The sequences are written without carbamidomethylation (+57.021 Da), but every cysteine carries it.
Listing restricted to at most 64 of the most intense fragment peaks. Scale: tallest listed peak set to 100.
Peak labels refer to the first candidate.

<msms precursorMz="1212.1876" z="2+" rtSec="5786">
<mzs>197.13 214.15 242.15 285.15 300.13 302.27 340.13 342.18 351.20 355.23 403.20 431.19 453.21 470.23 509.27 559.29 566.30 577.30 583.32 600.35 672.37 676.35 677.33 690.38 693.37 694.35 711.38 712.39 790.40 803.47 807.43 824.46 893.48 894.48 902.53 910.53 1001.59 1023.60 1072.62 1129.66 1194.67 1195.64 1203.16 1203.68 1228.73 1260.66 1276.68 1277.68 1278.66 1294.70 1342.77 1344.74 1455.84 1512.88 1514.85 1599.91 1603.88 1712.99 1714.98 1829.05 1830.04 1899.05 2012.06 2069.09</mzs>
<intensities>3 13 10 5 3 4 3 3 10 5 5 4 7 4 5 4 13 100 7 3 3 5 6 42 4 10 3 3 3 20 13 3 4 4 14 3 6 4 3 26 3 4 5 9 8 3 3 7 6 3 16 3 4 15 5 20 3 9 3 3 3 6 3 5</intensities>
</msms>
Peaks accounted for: 351.20: y3, 577.30: y5, 690.38: y6, 803.47: y7, 902.53: y8, 1001.59: y9, 1129.66: y11, 1228.73: y12, 1342.77: y13, 1455.84: y14, 1512.88: y15, 1599.91: y16, 1712.99: y17, 242.15: b2, 355.23: b3, 583.32: b6, 711.38: b7, 824.46: b8, 1195.64: b12, 1294.70: b13, 559.29: y5-H2O, 672.37: y6-H2O, 509.27: b5-NH3, 566.30: b6-NH3, 693.37: b7-H2O, 694.35: b7-NH3, 807.43: b8-NH3, 893.48: b9-H2O, 894.48: b9-NH3, 1276.68: b13-H2O, 1277.68: b13-NH3, 1603.88: b17-NH3, 1829.05: b19-H2O, 1830.04: b19-NH3, 214.15: a2, 1203.16: parent-H2O++, 1203.68: parent-NH3++, 285.15: int. LGN, 300.13: int. NGQ, 342.18: int. LGNG, 431.19: int. PEGF
Peptide matches:
* QILGNGQLSGLNVGAVVILPEGFK (0.99)
Calculated mass: 2422.3584 Da; Precursor error: +0.9 ppm; Bond coverage: 16 of 23; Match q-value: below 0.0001; Protein match: Cytochrome f (petA, D1J7B1); Residues: 90-113; Organism: Ectocarpus siliculosus; Precursor neutral mass: 2422.361 Da

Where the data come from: Sample from Ectocarpus siliculosus. Sample conditions: strain: Ec32; material: histones from isolated nuclei; extract: acid-extracted histones, SDS-PAGE gel band, protease digest. The proteins had been digested by trypsin. Precursors were fragmented using HCD; instrument: Q Exactive HF-X.